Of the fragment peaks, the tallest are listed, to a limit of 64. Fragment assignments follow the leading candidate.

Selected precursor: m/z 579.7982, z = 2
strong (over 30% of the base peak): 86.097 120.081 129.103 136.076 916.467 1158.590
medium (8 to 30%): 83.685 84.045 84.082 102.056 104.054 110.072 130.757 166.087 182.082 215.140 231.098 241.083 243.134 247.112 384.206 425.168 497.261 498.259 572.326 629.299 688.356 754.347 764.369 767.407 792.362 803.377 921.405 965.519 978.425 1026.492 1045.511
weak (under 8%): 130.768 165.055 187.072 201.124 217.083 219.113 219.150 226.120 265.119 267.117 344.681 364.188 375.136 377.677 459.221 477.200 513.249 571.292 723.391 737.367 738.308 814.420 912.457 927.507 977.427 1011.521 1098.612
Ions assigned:
- 84.05: E-H2O immonium
- 86.10: L/I immonium
- 102.06: E immonium
- 110.07: H immonium
- 120.08: F immonium
- 166.09: y1+
- 215.14: a2+
- 243.13: b2+
- 344.68: y5++
- 497.26: b8++
- 571.29: p-NH3++
- 688.36: y5+
- 803.38: y6+
- 916.47: y7+
- 1045.51: y8+
- 1158.59: p+
Rank 1: LELDQRTHF
ID confidence: high, 99%
Mods: none
Mass error: -0.9 ppm
Intensity explained: 47%
Backbone bonds with an ion: 5 of 8
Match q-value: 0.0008
Protein: RAC-beta serine/threonine-protein kinase (AKT2, P31751)
Taxon: Homo sapiens
Residues whose order the peaks leave open: Q5-H8

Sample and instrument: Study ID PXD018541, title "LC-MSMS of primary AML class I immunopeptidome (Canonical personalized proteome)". The material is from Homo sapiens. Experimental condition: material: xenograft tumor from NSG mouse; clinical group: acute myeloid leukemia; extract: MHC class I peptides. The workflow contained no protease digestion step. Acquisition was done on Q Exactive HF.